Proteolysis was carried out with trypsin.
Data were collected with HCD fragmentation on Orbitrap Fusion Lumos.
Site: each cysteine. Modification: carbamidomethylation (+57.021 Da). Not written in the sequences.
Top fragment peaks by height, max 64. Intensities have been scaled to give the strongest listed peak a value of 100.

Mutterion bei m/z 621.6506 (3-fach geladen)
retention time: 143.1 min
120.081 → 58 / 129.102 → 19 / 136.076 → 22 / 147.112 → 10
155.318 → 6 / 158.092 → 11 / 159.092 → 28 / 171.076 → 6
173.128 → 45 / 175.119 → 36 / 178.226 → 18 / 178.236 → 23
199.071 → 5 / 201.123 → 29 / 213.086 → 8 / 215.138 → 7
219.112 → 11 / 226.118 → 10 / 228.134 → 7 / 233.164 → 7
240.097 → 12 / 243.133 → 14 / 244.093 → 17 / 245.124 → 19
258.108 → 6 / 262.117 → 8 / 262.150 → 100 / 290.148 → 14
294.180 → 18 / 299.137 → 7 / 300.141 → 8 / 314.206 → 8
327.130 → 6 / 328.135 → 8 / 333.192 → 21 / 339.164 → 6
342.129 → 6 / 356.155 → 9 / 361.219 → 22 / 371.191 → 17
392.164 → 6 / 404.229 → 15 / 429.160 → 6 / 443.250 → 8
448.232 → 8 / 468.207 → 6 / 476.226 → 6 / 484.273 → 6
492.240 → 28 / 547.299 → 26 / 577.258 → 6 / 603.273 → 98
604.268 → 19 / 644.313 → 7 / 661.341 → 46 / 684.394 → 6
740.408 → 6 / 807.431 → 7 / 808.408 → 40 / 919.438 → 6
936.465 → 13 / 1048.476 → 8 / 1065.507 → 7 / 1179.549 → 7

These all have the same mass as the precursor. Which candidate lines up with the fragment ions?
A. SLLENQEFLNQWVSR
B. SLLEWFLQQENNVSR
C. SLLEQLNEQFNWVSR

Pick C, SLLEQLNEQFNWVSR.

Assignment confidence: 0.99
Explained peaks: 120.081 (imm. F) | 158.092 (y1-NH3) | 159.092 (imm. W) | 173.128 (a2) | 175.119 (y1) | 201.123 (b2) | 215.138 (internal-LE-CO) | 228.134 (internal-LN) | 240.097 (internal-EQ-H2O) | 243.133 (internal-LE) | 244.093 (internal-NE) | 245.124 (y2-NH3) | 258.108 (internal-EQ) | 262.117 (internal-FN) | 262.150 (y2) | 314.206 (b3) | 361.219 (y3) | 371.191 (internal-LEQ) | 443.250 (b4) | 484.273 (internal-LLEQ) | 547.299 (y4) | 644.313 (y5-NH3) | 661.341 (y5) | 684.394 (b6) | 808.408 (y6) | 919.438 (y7-NH3) | 936.465 (y7) | 1048.476 (y8-NH3) | 1065.507 (y8) | 1179.549 (y9)